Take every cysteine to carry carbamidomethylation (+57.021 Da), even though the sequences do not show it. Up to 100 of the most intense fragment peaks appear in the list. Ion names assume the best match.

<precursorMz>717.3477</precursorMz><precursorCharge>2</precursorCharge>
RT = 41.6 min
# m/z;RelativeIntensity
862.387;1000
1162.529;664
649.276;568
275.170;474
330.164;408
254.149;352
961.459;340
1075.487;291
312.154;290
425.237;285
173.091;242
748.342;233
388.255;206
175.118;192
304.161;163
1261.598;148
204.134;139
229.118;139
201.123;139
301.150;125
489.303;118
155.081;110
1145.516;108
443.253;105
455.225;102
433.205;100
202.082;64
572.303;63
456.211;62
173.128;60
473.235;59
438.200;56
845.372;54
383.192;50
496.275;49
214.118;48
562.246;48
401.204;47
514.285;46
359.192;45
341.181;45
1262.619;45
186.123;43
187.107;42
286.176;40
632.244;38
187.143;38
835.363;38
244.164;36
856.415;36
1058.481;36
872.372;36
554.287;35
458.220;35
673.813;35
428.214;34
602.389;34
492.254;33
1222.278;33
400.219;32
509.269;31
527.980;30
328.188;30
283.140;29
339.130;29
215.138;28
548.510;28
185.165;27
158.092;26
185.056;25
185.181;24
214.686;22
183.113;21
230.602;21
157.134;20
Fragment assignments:
ion	m/z
y1	175.118
y2	304.161
y3	433.205
y4	562.246
y5	649.276
y6	748.342
y7	862.387
y8	961.459
y10	1162.529
y11	1261.598
b2	173.091
b4	359.192
b5	473.235
b6	572.303
y1-NH3	158.092
y5-NH3	632.244
y9-NH3	1058.481
b2-H2O	155.081
b3-H2O	254.149
b4-H2O	341.181
b5-H2O	455.225
b5-NH3	456.211
b6-H2O	554.287
a3	244.164
int. TV-CO	173.128
int. TV-H2O	183.113
int. NV-CO	186.123
int. VS	187.107
int. TV	201.123
int. SN	202.082
int. NV	214.118
int. VSN-H2O	283.140
int. VSN	301.150
int. VSNV	400.219
Possible sequences:
1) ATVSNVNVSEEER [high, 99%]
Mods: none
Calculated monoisotopic mass: 1432.6794 Da
Share of listed intensity explained: 59%
Backbone bonds with an ion: 11 of 12
Neutral mass: 1432.681 Da
Residues whose order the peaks leave open: A1-T2

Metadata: The peptides result from digestion with trypsin. Setup: Q Exactive, HCD.